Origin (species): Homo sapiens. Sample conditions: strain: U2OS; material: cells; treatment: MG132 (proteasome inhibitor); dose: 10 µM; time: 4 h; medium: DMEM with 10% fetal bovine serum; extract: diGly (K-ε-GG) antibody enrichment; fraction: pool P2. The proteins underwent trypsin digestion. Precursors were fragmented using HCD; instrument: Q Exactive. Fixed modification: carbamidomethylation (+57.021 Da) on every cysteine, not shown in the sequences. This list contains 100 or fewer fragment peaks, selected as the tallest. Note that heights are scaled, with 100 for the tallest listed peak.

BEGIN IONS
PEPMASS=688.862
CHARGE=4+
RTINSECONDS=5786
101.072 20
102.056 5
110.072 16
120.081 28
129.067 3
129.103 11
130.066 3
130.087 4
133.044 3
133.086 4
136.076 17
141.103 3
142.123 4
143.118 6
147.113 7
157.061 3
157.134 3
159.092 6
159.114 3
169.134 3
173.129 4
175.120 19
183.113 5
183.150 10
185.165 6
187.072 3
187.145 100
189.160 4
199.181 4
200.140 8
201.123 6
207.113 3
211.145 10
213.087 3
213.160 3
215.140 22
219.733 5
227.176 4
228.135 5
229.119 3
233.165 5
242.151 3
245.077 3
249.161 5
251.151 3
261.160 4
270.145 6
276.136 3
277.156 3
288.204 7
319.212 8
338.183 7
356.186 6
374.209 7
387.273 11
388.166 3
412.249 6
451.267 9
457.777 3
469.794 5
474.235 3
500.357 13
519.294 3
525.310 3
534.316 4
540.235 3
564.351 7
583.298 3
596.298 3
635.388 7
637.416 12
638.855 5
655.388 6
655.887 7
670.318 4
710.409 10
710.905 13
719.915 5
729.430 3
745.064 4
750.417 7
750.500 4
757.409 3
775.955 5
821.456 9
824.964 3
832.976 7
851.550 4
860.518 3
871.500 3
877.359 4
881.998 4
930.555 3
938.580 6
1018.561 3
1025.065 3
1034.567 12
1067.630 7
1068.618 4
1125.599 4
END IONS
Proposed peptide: LFQEDDEIPLYLK[GG]GGVADALLYR
Reliability: 99%
Modifications: a diglycine remnant of ubiquitin on K13; Chemical formula: C126H194N30O39; Calculated monoisotopic mass: 2751.4119 Da; Matched intensity: 27%; Cleavages seen: 12 of 22; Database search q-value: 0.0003; Source protein: Cytochrome c oxidase subunit 7A2, mitochondrial (COX7A2, P14406); Species: Homo sapiens
Ions assigned: 175.120 is y1+, 338.183 is y2+, 451.267 is y3+, 564.351 is y4+, 635.388 is y5+, 750.417 is y6+, 821.456 is y7+, 1034.567 is y10+, 638.855 is y11++, 881.998 is y15++, 261.160 is b2+, 877.359 is b7+, 824.964 is y14-NH3++, 233.165 is a2+, 228.135 is internal GVA, 374.209 is internal PLY, 519.294 is internal YLK[GG], 729.430 is internal PLYLK[GG], 101.072 is imm. Q, 102.056 is imm. E, 120.081 is imm. F, 136.076 is imm. Y